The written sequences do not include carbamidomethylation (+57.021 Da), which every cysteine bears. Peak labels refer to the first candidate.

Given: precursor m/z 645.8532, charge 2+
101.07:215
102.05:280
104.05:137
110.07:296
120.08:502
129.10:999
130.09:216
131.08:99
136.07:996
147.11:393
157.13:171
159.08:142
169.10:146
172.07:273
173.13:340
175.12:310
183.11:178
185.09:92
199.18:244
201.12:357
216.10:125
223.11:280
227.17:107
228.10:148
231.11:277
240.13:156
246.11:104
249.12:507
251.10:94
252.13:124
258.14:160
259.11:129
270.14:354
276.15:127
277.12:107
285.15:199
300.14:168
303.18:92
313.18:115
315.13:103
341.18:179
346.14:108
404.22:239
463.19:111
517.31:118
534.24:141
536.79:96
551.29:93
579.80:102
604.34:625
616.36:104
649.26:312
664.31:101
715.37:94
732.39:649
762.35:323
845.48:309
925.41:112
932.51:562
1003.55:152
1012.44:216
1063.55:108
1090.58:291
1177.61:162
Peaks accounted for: 175.12 (y1 +R), 303.18 (y2 +Q), 404.22 (y3 +T), 517.31 (y4 +L), 604.34 (y5 +S), 732.39 (y6 +Q), 845.48 (y7 +L), 932.51 (y8 +S), 1003.55 (y9 +A), 1090.58 (y10 +S), 1177.61 (y11 +S), 201.12 (b2 +LS), 715.37 (y6-NH3), 536.79 (y10-H2O++), 183.11 (b2-H2O), 270.14 (b3-H2O), 341.18 (b4-H2O), 173.13 (a2), 228.10 (internal SSA-H2O), 246.11 (internal SSA), 101.07 (imm. Q)
Likeliest peptide: LSSASLQSLTQR (confident)
PTMs: none
Chemical formula: C53H95N17O20
Theoretical neutral mass: 1289.6939 Da
Cleavages seen: 11 of 11
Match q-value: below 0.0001
From protein: Rho guanine nucleotide exchange factor 15b (arhgef15b, A0A671VR00)
Organism: Sparus aurata
Neutral mass: 1289.692 Da
Likely co-fragmented peptide: EFSYLDEEEK (2+, m/z 644.78): 147.11 (y1), 276.15 (y2), 277.12 (b2), 534.24 (y4), 649.26 (y5), 762.35 (y6), 925.41 (y7), 1012.44 (y8)

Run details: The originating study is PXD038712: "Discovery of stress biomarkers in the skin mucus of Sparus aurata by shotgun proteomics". Sampled organism(s): Sparus aurata. Recorded for this sample: material: skin mucus; treatment: hypoxia. Cleavage enzyme: trypsin. The mass spectrometer used for acquisition was Q Exactive.